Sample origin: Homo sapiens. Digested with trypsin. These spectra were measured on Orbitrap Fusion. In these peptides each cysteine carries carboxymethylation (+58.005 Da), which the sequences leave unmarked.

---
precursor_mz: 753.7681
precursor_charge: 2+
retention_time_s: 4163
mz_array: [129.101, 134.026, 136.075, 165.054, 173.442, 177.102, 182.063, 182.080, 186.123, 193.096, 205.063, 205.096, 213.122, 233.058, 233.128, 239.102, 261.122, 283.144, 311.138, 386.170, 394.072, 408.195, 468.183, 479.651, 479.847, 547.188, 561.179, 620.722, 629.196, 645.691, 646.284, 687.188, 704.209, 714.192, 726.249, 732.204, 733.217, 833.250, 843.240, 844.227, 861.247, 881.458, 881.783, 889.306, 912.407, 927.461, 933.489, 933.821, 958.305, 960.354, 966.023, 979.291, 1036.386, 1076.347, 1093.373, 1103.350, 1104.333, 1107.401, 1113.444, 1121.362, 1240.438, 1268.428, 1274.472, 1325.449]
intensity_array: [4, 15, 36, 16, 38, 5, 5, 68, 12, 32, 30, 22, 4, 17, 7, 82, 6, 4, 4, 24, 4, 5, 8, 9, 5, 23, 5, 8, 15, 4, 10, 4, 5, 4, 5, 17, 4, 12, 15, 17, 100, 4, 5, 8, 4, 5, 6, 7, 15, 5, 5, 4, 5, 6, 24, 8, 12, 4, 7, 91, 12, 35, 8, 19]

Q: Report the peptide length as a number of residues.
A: Peptide length = 12 residues.

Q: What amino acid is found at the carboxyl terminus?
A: Tyrosine [Y].

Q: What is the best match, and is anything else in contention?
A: {"CACSNHEPYFGY": "99%"}

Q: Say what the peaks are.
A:
134.026	a1
136.075	Y immonium
177.102	FG-CO internal
182.080	y1
205.063	a2
205.096	FG internal
233.058	b2
233.128	PY-CO internal
239.102	y2
261.122	PY internal
283.144	YF-CO internal
311.138	YF internal
386.170	y3
394.072	b3
468.183	SNHE internal
479.651	b8++
561.179	b9++
646.284	y5
704.209	a6
714.192	b6-H2O
732.204	b6
833.250	a7
843.240	b7-H2O
844.227	b7-NH3
861.247	b7
958.305	b8
1093.373	a9
1103.350	b9-H2O
1104.333	b9-NH3
1121.362	b9
1240.438	a10
1268.428	b10
1274.472	y10
1325.449	b11